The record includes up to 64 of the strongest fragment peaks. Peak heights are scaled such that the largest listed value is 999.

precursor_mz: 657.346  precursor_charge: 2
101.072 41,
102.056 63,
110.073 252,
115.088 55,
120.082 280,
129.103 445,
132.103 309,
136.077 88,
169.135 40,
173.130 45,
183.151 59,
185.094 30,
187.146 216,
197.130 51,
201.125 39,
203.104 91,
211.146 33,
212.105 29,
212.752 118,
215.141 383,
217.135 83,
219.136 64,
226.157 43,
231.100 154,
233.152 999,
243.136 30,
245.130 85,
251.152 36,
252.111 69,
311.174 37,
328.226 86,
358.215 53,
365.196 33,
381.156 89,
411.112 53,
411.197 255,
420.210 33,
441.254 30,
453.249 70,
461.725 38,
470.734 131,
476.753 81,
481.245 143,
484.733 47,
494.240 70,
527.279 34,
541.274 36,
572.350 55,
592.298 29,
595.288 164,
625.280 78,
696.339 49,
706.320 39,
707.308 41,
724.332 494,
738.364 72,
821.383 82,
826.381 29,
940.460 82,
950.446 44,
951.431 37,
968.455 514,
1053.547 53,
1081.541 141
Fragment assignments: 132.103 (y1 +L), 233.152 (y2 +T), 231.100 (b2 +TE), 481.245 (b4 +IH), 595.288 (b5 +N), 724.332 (b6 +E), 821.383 (b7 +P), 411.197 (b7^2+), 968.455 (b8 +F), 484.733 (b8^2+), 1081.541 (b9 +L), 541.274 (b9^2+), 215.141 (y2-H2O), 328.226 (y3-H2O), 572.350 (y5-H2O), 476.753 (y8-H2O^2+), 706.320 (b6-H2O), 707.308 (b6-NH3), 950.446 (b8-H2O), 951.431 (b8-NH3), 203.104 (a2), 453.249 (a4), 696.339 (a6), 940.460 (a8), 1053.547 (a9), 217.135 (internal PF-CO), 243.136 (internal EI), 245.130 (internal PF), 251.152 (internal IH), 252.111 (internal HN), 358.215 (internal PFL), 365.196 (internal IHN), 381.156 (internal HNE), 494.240 (internal EIHN), 102.056 (immonium E), 110.073 (immonium H), 120.082 (immonium F)
Possible identities:
1. TEIHNEPFLTL, 0.99
Explained intensity: 74%
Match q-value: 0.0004
Species: Homo sapiens
Observed mass: 1312.677 Da

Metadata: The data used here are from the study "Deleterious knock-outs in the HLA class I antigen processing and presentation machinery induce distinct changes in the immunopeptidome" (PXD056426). Material from Homo sapiens was analysed. Sample conditions: strain: HAP1; material: cultured cells; extract: HLA class I immunopeptides (W6/32 immunoprecipitation). No protease was used to prepare these peptides. Recorded with HCD fragmentation (instrument: Q Exactive HF).